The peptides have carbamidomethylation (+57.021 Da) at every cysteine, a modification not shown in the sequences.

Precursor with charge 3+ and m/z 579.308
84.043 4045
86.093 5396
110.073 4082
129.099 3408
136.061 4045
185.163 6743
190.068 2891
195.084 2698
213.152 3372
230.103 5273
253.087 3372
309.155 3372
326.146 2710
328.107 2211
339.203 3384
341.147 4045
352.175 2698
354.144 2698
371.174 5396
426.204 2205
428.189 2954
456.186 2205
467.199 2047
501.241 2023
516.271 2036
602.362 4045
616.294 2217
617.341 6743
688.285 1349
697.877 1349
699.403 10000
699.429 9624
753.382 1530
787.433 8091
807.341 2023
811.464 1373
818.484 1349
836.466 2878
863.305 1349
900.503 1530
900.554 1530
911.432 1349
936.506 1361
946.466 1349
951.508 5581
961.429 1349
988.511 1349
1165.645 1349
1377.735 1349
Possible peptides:
* LVETQDVDHPGLAVSR (90%)
Molecular formula: C74H122N22O26
Backbone bonds with an ion: 4 of 15
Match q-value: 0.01
Neutral mass: 1734.902 Da
Order not shown by the fragments: L1-V7, G11-R16
Fragment ions: 84.043 immonium E-H2O, 110.073 immonium H, 185.163 a2, 339.203 internal-PGLA, 602.362 y6, 699.403 y7, 753.382 y14-H2O++, 836.466 y8, 951.508 y9

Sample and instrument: Sample source (organism): Klebsiella pneumoniae. Sample conditions: extract: phosphopeptide enrichment. Peptides were produced with trypsin as the protease. Data acquired on TripleTOF 5600.